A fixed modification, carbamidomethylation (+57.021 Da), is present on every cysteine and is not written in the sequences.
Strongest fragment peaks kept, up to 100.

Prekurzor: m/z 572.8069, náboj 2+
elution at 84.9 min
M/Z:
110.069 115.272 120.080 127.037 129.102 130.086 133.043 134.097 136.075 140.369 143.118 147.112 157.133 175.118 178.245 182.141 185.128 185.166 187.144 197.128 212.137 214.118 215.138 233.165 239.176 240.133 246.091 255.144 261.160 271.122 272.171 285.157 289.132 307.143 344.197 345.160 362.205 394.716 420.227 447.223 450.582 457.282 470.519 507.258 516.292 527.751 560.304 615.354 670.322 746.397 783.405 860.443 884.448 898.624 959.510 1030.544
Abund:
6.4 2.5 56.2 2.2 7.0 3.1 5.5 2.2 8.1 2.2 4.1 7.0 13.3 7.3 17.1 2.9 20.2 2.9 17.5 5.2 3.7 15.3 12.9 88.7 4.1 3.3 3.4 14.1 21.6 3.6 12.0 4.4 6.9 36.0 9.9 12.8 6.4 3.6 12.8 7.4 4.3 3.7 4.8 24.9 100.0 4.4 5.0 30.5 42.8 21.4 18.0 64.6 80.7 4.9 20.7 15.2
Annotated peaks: 120.080 -> Imm-F, 129.102 -> y1-H2O, 130.086 -> y1-NH3, 133.043 -> Imm-C(cam), 136.075 -> Imm-Y, 147.112 -> y1, 187.144 -> IT-CO internal, 197.128 -> IT-H2O internal, 215.138 -> IT internal, 233.165 -> a2, 261.160 -> b2, 289.132 -> y2-H2O, 307.143 -> y2, 344.197 -> b3-H2O, 362.205 -> b3, 420.227 -> y3, 457.282 -> b4-H2O, 507.258 -> y4, 670.322 -> y5, 783.405 -> y6, 884.448 -> y7
Candidate: FITLYSLCK
How sure: 0.99
Monoisotopic mass: 1143.5998 Da
Mass error: -0.5 ppm
Explained intensity: 52%
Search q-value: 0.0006
Residues the ladder does not order: F1-I2

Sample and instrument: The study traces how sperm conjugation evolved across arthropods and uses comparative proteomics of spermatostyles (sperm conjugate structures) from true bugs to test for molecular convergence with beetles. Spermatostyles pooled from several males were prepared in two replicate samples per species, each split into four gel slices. Conditions of this sample: organism: Lepyronia quadrangularis; material: spermatostyles (pooled from several males); extract: SDS-PAGE gel slice, in-gel tryptic digest; fraction: gel slice 1. The digest was prepared with trypsin. Data were collected on Orbitrap Fusion Lumos.